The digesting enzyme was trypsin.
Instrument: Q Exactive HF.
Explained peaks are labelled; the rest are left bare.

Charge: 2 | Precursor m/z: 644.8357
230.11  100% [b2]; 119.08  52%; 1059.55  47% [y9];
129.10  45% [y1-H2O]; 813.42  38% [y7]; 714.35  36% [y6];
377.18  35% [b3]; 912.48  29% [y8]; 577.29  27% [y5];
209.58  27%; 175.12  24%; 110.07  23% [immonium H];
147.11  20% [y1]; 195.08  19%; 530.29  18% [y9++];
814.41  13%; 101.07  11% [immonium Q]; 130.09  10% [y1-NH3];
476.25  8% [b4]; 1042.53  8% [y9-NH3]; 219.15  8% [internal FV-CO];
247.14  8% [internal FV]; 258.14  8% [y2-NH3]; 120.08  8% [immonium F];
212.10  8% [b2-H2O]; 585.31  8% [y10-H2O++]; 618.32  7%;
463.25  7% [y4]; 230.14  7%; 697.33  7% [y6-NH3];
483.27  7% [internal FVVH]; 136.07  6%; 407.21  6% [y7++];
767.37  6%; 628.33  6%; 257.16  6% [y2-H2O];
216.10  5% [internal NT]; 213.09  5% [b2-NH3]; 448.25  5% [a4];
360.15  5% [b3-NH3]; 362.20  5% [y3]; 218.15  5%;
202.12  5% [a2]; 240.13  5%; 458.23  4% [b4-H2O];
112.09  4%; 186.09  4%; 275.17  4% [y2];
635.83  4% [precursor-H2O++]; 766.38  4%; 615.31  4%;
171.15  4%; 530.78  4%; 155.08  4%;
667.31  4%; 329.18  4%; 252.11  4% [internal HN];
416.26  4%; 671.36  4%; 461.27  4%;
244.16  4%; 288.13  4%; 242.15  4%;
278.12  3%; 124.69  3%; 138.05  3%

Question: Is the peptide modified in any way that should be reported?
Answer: None.

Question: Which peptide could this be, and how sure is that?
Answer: TQFVVHNTSQK - 99%